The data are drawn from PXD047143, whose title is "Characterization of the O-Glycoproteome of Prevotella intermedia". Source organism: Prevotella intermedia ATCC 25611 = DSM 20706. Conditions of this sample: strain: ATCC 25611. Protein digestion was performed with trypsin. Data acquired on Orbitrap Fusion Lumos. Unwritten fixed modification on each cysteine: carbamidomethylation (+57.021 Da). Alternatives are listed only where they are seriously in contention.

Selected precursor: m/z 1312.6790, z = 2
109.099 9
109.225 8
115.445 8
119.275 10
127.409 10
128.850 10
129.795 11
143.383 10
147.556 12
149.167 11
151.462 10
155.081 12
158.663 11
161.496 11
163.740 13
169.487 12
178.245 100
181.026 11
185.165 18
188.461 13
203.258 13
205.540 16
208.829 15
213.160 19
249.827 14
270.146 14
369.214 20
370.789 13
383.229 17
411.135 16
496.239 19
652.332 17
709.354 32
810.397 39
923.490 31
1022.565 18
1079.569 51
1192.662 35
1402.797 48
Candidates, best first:
#1 IVSSLVDDVM[+15.9949]M[+15.9949]PIIGVLTGGVDFSK, strong
PTMs: oxidation on M10 and oxidation on M11
Formula: C116H194N26O38S2
Theoretical neutral mass: 2623.3489 Da
Bonds covered: 10 of 24
Protein: Large-conductance mechanosensitive channel (mscL, A0A2M8TTU9)
Position in protein: 32-56
Residues whose order the peaks leave open: I1-V2, S3-M11, P12-I13, G20-V21, D22-K25
Interpreted peaks:
496.24: y4
652.33: y6 +GV
709.35: y7 +G
810.40: y8 +T
923.49: y9 +L
1022.57: y10 +V
1079.57: y11 +G
1192.66: y12 +I
1402.80: y14 +PI
213.16: b2 +IV
369.21: b4-H2O
185.17: a2